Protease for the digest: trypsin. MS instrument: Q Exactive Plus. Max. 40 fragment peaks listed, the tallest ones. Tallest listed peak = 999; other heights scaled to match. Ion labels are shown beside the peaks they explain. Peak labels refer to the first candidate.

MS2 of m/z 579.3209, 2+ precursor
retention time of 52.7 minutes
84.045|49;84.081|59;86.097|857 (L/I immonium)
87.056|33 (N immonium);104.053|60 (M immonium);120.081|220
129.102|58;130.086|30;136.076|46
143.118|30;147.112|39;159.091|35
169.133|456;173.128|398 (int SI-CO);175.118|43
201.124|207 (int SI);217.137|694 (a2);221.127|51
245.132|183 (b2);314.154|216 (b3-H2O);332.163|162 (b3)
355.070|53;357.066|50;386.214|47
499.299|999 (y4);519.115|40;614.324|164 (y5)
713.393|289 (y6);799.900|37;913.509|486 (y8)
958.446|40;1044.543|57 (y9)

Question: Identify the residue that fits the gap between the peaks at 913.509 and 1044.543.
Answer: The step is 131.034; methionine (M) has residue mass 131.040 and matches it.

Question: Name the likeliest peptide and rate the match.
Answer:
1. IMSIVDPNRL (99%)

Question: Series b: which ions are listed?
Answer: b2 and b3.

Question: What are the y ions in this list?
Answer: y4, y5, y6, y8 and y9.